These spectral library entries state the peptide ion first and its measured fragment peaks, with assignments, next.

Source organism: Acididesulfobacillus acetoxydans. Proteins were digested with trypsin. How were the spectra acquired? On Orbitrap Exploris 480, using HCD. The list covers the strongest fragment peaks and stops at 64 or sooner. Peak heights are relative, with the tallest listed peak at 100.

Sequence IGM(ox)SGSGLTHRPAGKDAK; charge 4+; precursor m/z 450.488
113.07	11	?
124.04	39	?
129.10	39	y1-H2O
130.09	11	y1-NH3
141.07	13	?
143.12	7	a2
147.11	26	y1
171.11	18	b2
173.13	9	?
185.17	21	?
188.04	21	?
200.14	6	y2-H2O
205.07	23	internal GM(ox)
213.16	5	?
218.15	55	y2
292.10	6	internal GM(ox)S
333.18	5	y3
386.22	11	?
387.20	20	?
401.26	15	?
421.75	5	y8++
441.80	9	?
482.60	7	?
488.60	17	?
490.28	19	y9++
494.60	12	y15+++
529.61	11	?
531.80	9	y10-H2O++
535.29	13	?
537.61	7	?
540.80	43	y10++
541.30	51	?
541.62	20	?
543.62	5	y16+++
556.62	9	?
562.62	7	y17+++
589.31	6	?
597.34	6	y11++
623.83	10	?
625.33	9	?
625.86	20	y12++
632.83	10	?
633.33	11	?
639.40	6	?
668.35	9	?
669.37	24	y13++
677.35	7	?
686.38	11	y7
688.44	34	?
688.87	7	y14-H2O++
697.88	40	y14++
702.86	7	?
703.36	8	?
723.39	5	?
723.88	5	?
726.36	5	?
732.39	28	y15-H2O++
734.86	8	?
741.40	100	y15++
746.39	6	?
754.43	9	?
801.53	8	?
863.46	5	?
1264.64	6	?
Reliability: confident, 99%